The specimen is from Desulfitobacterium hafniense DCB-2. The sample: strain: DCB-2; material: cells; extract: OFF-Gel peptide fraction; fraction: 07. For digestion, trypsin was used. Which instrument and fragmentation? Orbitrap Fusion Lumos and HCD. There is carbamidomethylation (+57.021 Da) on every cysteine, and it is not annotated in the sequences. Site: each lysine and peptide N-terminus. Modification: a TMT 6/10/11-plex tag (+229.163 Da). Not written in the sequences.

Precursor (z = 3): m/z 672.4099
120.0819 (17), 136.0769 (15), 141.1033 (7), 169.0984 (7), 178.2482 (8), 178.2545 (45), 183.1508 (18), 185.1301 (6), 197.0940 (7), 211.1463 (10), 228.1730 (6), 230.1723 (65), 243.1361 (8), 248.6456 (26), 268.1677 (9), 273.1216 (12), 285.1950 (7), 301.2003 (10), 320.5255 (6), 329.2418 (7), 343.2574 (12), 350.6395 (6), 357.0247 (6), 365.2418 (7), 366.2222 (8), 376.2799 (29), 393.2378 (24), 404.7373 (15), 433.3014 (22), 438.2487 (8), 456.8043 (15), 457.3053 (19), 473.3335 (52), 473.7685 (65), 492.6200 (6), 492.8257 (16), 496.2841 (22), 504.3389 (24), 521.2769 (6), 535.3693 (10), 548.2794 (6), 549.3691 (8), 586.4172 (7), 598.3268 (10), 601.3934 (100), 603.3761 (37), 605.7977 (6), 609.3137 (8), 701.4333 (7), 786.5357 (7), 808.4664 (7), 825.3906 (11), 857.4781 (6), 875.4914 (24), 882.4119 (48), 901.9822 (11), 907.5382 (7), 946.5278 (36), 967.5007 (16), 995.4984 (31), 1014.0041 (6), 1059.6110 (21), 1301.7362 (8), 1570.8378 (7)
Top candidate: unknown
Observed mass: 2014.208 Da